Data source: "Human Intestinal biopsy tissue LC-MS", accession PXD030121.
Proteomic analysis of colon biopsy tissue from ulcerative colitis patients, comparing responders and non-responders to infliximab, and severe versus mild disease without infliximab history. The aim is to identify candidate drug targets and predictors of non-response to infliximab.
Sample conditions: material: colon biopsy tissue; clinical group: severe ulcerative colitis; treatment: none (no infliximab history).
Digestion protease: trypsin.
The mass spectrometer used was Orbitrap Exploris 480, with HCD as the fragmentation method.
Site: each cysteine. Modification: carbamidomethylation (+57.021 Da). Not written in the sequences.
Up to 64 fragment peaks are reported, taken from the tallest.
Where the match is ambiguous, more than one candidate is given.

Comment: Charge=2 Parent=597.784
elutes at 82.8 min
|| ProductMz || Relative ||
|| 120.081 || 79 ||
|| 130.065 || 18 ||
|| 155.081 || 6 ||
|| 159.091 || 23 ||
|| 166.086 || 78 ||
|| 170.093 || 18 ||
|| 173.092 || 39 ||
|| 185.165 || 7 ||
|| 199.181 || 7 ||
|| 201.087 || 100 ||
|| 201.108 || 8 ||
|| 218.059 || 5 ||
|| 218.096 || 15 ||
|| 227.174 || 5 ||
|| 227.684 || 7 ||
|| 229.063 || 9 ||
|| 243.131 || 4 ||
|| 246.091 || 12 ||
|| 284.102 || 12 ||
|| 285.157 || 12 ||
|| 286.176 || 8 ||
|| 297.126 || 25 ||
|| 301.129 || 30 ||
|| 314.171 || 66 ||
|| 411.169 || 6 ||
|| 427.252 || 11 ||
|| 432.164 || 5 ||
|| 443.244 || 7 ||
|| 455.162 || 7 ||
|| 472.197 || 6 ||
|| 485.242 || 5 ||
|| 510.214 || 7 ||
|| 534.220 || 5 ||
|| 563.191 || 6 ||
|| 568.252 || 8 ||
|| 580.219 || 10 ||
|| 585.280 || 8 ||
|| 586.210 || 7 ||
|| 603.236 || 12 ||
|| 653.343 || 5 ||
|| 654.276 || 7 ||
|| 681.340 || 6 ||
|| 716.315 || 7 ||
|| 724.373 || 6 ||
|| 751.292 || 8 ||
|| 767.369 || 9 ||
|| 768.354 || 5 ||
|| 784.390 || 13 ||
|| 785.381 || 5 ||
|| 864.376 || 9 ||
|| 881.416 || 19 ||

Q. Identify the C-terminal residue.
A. F, that is, phenylalanine.

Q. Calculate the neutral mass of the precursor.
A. Take the m/z, subtract 1.00728, multiply what remains by 2, and you get 1193.553 Da.

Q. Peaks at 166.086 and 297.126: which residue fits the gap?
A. The interval measures 131.040 and matches methionine (M), residue mass 131.040.

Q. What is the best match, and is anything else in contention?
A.
1) AEILGNWNMF - 99%

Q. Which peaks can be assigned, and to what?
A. 166.09 = y1; 297.13 = y2; 411.17 = y3; 201.09 = b2; 314.17 = b3; 427.25 = b4; 784.39 = b7; 580.22 = y4-NH3; 751.29 = y6-NH3; 864.38 = y7-NH3; 767.37 = b7-NH3; 881.42 = b8-NH3; 173.09 = a2; 286.18 = a3; 199.18 = int(IL-CO); 218.10 = int(NM-CO); 227.17 = int(IL); 243.13 = int(EI); 246.09 = int(NM); 285.16 = int(LGN); 301.13 = int(NW); 120.08 = Imm-F; 159.09 = Imm-W

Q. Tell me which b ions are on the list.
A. b2, b3, b4 and b7.

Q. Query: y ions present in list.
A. y1, y2 and y3.

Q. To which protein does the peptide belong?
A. Reticulocalbin-3 (RCN3, Q96D15), residues 300 to 309.